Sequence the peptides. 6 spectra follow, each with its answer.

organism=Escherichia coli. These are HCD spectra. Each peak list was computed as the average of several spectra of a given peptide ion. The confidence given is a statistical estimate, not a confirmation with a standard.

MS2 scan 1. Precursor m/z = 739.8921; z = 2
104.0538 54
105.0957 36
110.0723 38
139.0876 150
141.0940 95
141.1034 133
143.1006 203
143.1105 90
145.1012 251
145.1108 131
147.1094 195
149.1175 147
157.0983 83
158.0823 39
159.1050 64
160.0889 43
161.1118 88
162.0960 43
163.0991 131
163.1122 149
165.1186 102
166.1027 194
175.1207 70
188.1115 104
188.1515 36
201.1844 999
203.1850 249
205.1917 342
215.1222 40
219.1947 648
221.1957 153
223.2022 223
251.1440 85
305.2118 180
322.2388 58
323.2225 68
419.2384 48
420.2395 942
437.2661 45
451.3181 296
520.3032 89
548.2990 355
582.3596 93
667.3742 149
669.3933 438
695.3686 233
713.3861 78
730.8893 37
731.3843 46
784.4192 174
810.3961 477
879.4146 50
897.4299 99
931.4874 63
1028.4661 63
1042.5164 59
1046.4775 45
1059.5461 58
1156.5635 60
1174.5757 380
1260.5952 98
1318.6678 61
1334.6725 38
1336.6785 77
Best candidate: [+304.2054]-DQFN[+0.9840]SMK[+304.2054]
Confidence in the match: very high
Peak annotations:
104.0538 54 immonium M
105.0957 36 n/a
110.0723 38 n/a
139.0876 150 n/a
141.0940 95 n/a
141.1034 133 n/a
143.1006 203 n/a
143.1105 90 n/a
145.1012 251 n/a
145.1108 131 n/a
147.1094 195 n/a
149.1175 147 n/a
157.0983 83 n/a
158.0823 39 n/a
159.1050 64 n/a
160.0889 43 n/a
161.1118 88 n/a
162.0960 43 n/a
163.0991 131 n/a
163.1122 149 n/a
165.1186 102 n/a
166.1027 194 n/a
175.1207 70 n/a
188.1115 104 n/a
188.1515 36 n/a
201.1844 999 n/a
203.1850 249 n/a
205.1917 342 n/a
215.1222 40 n/a
219.1947 648 n/a
221.1957 153 n/a
223.2022 223 n/a
251.1440 85 n/a
305.2118 180 cleaved tag
322.2388 58 n/a
323.2225 68 n/a
419.2384 48 n/a
420.2395 942 b1
437.2661 45 n/a
451.3181 296 y1
520.3032 89 a2
548.2990 355 b2
582.3596 93 y2
667.3742 149 a3
669.3933 438 y3
695.3686 233 b3
713.3861 78 n/a
730.8893 37 p-18^2
731.3843 46 p-17^2
784.4192 174 y4
810.3961 477 b4
879.4146 50 b5-18
897.4299 99 b5
931.4874 63 y5
1028.4661 63 b6
1042.5164 59 y6-17
1046.4775 45 n/a
1059.5461 58 y6
1156.5635 60 n/a
1174.5757 380 n/a
1260.5952 98 n/a
1318.6678 61 n/a
1334.6725 38 n/a
1336.6785 77 n/a

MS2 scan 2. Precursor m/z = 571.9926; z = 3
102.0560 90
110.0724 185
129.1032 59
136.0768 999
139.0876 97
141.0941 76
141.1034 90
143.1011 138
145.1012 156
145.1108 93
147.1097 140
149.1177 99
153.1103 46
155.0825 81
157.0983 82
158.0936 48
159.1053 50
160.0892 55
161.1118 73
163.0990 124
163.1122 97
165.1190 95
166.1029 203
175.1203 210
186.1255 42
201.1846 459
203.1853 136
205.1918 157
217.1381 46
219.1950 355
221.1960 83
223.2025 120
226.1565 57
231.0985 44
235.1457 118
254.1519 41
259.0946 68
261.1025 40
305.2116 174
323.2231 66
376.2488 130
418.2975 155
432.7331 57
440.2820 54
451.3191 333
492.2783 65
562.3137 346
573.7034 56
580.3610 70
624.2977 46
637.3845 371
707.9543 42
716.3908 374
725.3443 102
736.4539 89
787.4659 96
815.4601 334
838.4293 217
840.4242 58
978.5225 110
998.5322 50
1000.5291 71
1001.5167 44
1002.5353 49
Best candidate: [+304.2054]-ADAPGVYVGEK[+304.2054]
Confidence in the match: very high
Peak annotations:
102.0560 90 immonium E
110.0724 185 n/a
129.1032 59 n/a
136.0768 999 immonium Y
139.0876 97 n/a
141.0941 76 n/a
141.1034 90 n/a
143.1011 138 n/a
145.1012 156 n/a
145.1108 93 n/a
147.1097 140 n/a
149.1177 99 n/a
153.1103 46 n/a
155.0825 81 n/a
157.0983 82 n/a
158.0936 48 n/a
159.1053 50 n/a
160.0892 55 n/a
161.1118 73 n/a
163.0990 124 n/a
163.1122 97 n/a
165.1190 95 n/a
166.1029 203 n/a
175.1203 210 n/a
186.1255 42 n/a
201.1846 459 n/a
203.1853 136 n/a
205.1918 157 n/a
217.1381 46 n/a
219.1950 355 n/a
221.1960 83 n/a
223.2025 120 n/a
226.1565 57 n/a
231.0985 44 n/a
235.1457 118 n/a
254.1519 41 internal PGV
259.0946 68 n/a
261.1025 40 n/a
305.2116 174 cleaved tag
323.2231 66 n/a
376.2488 130 b1
418.2975 155 n/a
432.7331 57 n/a
440.2820 54 n/a
451.3191 333 y1
492.2783 65 n/a
562.3137 346 b3
573.7034 56 n/a
580.3610 70 y2
624.2977 46 n/a
637.3845 371 y3
707.9543 42 n/a
716.3908 374 b5
725.3443 102 n/a
736.4539 89 y4
787.4659 96 a6
815.4601 334 b6
838.4293 217 n/a
840.4242 58 n/a
978.5225 110 b7
998.5322 50 n/a
1000.5291 71 n/a
1001.5167 44 n/a
1002.5353 49 n/a

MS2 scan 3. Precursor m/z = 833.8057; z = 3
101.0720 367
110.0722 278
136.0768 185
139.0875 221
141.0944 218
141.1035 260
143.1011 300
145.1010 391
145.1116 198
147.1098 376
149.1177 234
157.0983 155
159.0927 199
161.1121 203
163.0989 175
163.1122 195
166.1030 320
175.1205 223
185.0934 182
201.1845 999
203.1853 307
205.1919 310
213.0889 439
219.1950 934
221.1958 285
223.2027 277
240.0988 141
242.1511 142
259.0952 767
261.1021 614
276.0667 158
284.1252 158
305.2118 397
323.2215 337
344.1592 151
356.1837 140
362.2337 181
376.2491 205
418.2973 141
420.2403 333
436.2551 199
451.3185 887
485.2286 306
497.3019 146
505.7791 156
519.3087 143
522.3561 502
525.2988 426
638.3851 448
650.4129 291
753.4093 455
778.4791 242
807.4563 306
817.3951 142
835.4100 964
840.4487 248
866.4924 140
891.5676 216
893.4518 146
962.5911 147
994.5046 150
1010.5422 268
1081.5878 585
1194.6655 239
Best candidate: [+304.2054]-GYIN[+0.9840]SLGALTGGQALQQAK[+304.2054]
Confidence in the match: very high
Peak annotations:
101.0720 367 immonium Q
110.0722 278 n/a
136.0768 185 immonium Y
139.0875 221 n/a
141.0944 218 n/a
141.1035 260 n/a
143.1011 300 n/a
145.1010 391 n/a
145.1116 198 n/a
147.1098 376 n/a
149.1177 234 n/a
157.0983 155 n/a
159.0927 199 n/a
161.1121 203 n/a
163.0989 175 n/a
163.1122 195 n/a
166.1030 320 n/a
175.1205 223 n/a
185.0934 182 n/a
201.1845 999 n/a
203.1853 307 n/a
205.1919 310 n/a
213.0889 439 n/a
219.1950 934 n/a
221.1958 285 n/a
223.2027 277 n/a
240.0988 141 n/a
242.1511 142 internal LGA
259.0952 767 n/a
261.1021 614 n/a
276.0667 158 n/a
284.1252 158 n/a
305.2118 397 cleaved tag
323.2215 337 n/a
344.1592 151 internal TGGQ
356.1837 140 n/a
362.2337 181 b1
376.2491 205 n/a
418.2973 141 n/a
420.2403 333 n/a
436.2551 199 n/a
451.3185 887 y1
485.2286 306 n/a
497.3019 146 a2
505.7791 156 n/a
519.3087 143 n/a
522.3561 502 y2
525.2988 426 b2
638.3851 448 b3
650.4129 291 y3
753.4093 455 b4
778.4791 242 y4
807.4563 306 n/a
817.3951 142 n/a
835.4100 964 n/a
840.4487 248 b5
866.4924 140 n/a
891.5676 216 y5
893.4518 146 n/a
962.5911 147 y6
994.5046 150 n/a
1010.5422 268 b7
1081.5878 585 b8
1194.6655 239 b9

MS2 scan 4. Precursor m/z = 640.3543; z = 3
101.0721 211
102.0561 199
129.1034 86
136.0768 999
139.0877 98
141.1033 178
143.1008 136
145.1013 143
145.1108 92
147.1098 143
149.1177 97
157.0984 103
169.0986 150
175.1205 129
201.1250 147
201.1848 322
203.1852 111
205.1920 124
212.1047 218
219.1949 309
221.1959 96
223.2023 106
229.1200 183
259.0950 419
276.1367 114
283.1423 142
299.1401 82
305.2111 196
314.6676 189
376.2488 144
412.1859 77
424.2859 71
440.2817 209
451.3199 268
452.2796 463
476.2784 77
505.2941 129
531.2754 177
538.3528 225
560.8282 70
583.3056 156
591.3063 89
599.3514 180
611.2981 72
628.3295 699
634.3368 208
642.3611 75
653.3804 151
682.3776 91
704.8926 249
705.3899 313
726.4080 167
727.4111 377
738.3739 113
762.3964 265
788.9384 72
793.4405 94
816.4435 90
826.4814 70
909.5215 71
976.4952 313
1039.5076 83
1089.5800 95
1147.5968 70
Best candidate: [+304.2054]-GNDFFQQIVN[+0.9840]K[+304.2054]
Confidence in the match: high
Peak annotations:
101.0721 211 immonium Q
102.0561 199 n/a
129.1034 86 n/a
136.0768 999 n/a
139.0877 98 n/a
141.1033 178 n/a
143.1008 136 n/a
145.1013 143 n/a
145.1108 92 n/a
147.1098 143 n/a
149.1177 97 n/a
157.0984 103 n/a
169.0986 150 n/a
175.1205 129 n/a
201.1250 147 n/a
201.1848 322 n/a
203.1852 111 n/a
205.1920 124 n/a
212.1047 218 n/a
219.1949 309 n/a
221.1959 96 n/a
223.2023 106 n/a
229.1200 183 n/a
259.0950 419 n/a
276.1367 114 n/a
283.1423 142 n/a
299.1401 82 n/a
305.2111 196 cleaved tag
314.6676 189 n/a
376.2488 144 n/a
412.1859 77 n/a
424.2859 71 n/a
440.2817 209 n/a
451.3199 268 y1
452.2796 463 n/a
476.2784 77 b2
505.2941 129 n/a
531.2754 177 n/a
538.3528 225 n/a
560.8282 70 n/a
583.3056 156 n/a
591.3063 89 b3
599.3514 180 n/a
611.2981 72 n/a
628.3295 699 n/a
634.3368 208 p-18^3
642.3611 75 n/a
653.3804 151 n/a
682.3776 91 n/a
704.8926 249 n/a
705.3899 313 n/a
726.4080 167 n/a
727.4111 377 n/a
738.3739 113 b4
762.3964 265 n/a
788.9384 72 n/a
793.4405 94 n/a
816.4435 90 n/a
826.4814 70 n/a
909.5215 71 n/a
976.4952 313 n/a
1039.5076 83 n/a
1089.5800 95 n/a
1147.5968 70 n/a

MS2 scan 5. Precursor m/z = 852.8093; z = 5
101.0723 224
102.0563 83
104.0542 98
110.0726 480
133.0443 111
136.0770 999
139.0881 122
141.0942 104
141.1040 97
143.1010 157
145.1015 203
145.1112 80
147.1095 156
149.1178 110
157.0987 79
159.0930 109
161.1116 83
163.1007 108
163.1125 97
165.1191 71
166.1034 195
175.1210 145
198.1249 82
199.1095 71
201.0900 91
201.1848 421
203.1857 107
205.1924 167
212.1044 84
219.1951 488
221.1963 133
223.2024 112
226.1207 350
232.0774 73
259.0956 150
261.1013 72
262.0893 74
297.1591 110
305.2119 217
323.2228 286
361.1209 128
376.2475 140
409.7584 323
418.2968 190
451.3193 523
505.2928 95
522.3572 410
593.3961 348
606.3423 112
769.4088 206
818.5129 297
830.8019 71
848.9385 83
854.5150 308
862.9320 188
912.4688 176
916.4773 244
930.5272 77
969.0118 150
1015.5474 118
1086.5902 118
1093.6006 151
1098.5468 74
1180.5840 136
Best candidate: [+304.2054]-AETYFVALDDTGHVIN[+0.9840]SGYQTC[+57.0215]AEYDTDPQAAK[+304.2054]
Confidence in the match: high
Peak annotations:
101.0723 224 immonium Q
102.0563 83 immonium E
104.0542 98 n/a
110.0726 480 immonium H
133.0443 111 immonium C(cam)
136.0770 999 immonium Y
139.0881 122 n/a
141.0942 104 n/a
141.1040 97 n/a
143.1010 157 n/a
145.1015 203 n/a
145.1112 80 n/a
147.1095 156 n/a
149.1178 110 n/a
157.0987 79 n/a
159.0930 109 n/a
161.1116 83 n/a
163.1007 108 n/a
163.1125 97 n/a
165.1191 71 n/a
166.1034 195 n/a
175.1210 145 n/a
198.1249 82 internal PQ-28
199.1095 71 n/a
201.0900 91 internal AE
201.1848 421 n/a
203.1857 107 n/a
205.1924 167 n/a
212.1044 84 n/a
219.1951 488 n/a
221.1963 133 n/a
223.2024 112 n/a
226.1207 350 internal PQ
232.0774 73 internal C[+57.0215]A
259.0956 150 n/a
261.1013 72 n/a
262.0893 74 internal TC[+57.0215]
297.1591 110 internal PQA
305.2119 217 cleaved tag
323.2228 286 n/a
361.1209 128 internal C[+57.0215]AE
376.2475 140 b1
409.7584 323 y5^2
418.2968 190 n/a
451.3193 523 y1
505.2928 95 b2
522.3572 410 y2
593.3961 348 y3
606.3423 112 b3
769.4088 206 b4
818.5129 297 y5
830.8019 71 n/a
848.9385 83 n/a
854.5150 308 n/a
862.9320 188 b13^2
912.4688 176 b14^2
916.4773 244 b5
930.5272 77 n/a
969.0118 150 b15^2
1015.5474 118 b6
1086.5902 118 b7
1093.6006 151 n/a
1098.5468 74 b18^2
1180.5840 136 n/a

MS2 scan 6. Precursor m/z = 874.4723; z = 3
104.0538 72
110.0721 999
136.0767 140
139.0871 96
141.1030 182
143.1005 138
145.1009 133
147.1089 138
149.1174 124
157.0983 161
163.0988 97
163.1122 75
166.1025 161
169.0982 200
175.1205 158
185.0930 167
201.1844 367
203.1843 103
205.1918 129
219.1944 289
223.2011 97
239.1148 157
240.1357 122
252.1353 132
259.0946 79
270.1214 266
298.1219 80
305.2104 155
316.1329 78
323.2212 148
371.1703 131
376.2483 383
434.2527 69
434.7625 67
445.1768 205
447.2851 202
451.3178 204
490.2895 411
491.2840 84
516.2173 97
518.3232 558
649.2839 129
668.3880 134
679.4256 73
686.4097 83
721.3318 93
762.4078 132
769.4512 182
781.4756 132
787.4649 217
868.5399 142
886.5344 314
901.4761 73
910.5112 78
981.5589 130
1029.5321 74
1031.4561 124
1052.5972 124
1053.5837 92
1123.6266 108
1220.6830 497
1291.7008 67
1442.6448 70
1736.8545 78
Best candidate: [+304.2054]-AAAPATVPSMEAPAAAEISGHIVR
Confidence in the match: very high
Peak annotations:
104.0538 72 immonium M
110.0721 999 immonium H
136.0767 140 n/a
139.0871 96 n/a
141.1030 182 internal AP-28
143.1005 138 n/a
145.1009 133 n/a
147.1089 138 n/a
149.1174 124 n/a
157.0983 161 internal PS-28
163.0988 97 n/a
163.1122 75 n/a
166.1025 161 n/a
169.0982 200 internal AP
175.1205 158 y1
185.0930 167 internal PS
201.1844 367 n/a
203.1843 103 n/a
205.1918 129 n/a
219.1944 289 n/a
223.2011 97 n/a
239.1148 157 n/a
240.1357 122 internal AAP
252.1353 132 n/a
259.0946 79 n/a
270.1214 266 n/a
298.1219 80 internal PSM-18
305.2104 155 cleaved tag
316.1329 78 internal PSM
323.2212 148 n/a
371.1703 131 n/a
376.2483 383 b1
434.2527 69 n/a
434.7625 67 n/a
445.1768 205 internal PSME
447.2851 202 b2
451.3178 204 n/a
490.2895 411 n/a
491.2840 84 y9^2
516.2173 97 internal PSMEA
518.3232 558 b3
649.2839 129 n/a
668.3880 134 y6
679.4256 73 n/a
686.4097 83 b5
721.3318 93 n/a
762.4078 132 n/a
769.4512 182 b6-18
781.4756 132 y7
787.4649 217 b6
868.5399 142 b7-18
886.5344 314 b7
901.4761 73 n/a
910.5112 78 y8
981.5589 130 y9
1029.5321 74 n/a
1031.4561 124 n/a
1052.5972 124 y10
1053.5837 92 y10 iso1
1123.6266 108 y11
1220.6830 497 y12
1291.7008 67 y13
1442.6448 70 n/a
1736.8545 78 n/a